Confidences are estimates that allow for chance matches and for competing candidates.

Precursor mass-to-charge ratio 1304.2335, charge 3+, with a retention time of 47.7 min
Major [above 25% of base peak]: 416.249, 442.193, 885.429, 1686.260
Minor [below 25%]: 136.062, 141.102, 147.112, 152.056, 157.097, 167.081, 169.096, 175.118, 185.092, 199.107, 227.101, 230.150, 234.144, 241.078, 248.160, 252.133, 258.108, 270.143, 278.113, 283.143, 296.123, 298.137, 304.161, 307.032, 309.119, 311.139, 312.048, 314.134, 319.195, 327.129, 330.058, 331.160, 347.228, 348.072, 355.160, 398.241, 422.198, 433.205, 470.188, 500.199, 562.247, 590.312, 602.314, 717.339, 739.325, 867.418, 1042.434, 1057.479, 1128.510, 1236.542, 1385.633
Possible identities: {"SPEQPAESDTPSELELSGHGPAAEAS[Phospho]GAAGDPADADPATK": "55%", "SPEQPAESDTPS[Phospho]ELELSGHGPAAEASGAAGDPADADPATK": "15%", "SPEQPAESDTPSELELS[Phospho]GHGPAAEASGAAGDPADADPATK": "15%"}
From protein: A-kinase anchor protein 12 (Akap12, Q9WTQ5)
Protein positions: 11-50
Species: Mus musculus
Ions assigned under the best match: int. PA-CO (141.102) | y1 (147.112) | a2 (157.097) | b2-H2O (167.081) | int. PA (169.096) | b2 (185.092) | int. TP (199.107) | int. PE (227.101) | y2-H2O (230.150) | y2 (248.160) | int. PAT-H2O (252.133) | int. EQ (258.108) | int. PAT (270.143) | b3-H2O (296.123) | int. PAE (298.137) | b3 (314.134) | y3 (319.195) | int. PEQ (355.160) | y4-H2O (398.241) | y4 (416.249) | b4 (442.193) | int. PADAD (470.188) | int. PAESD (500.199) | y6 (602.314) | y7 (717.339) | b7 (739.325) | y9-H2O (867.418) | y9 (885.429) | b10 (1042.434) | y11 (1057.479) | y12 (1128.510) | y36-H3PO4²⁺ (1686.260)

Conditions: The sample derives from Mus musculus. Peptides were generated by digestion with trypsin. The mass spectrometer used for acquisition was Q Exactive.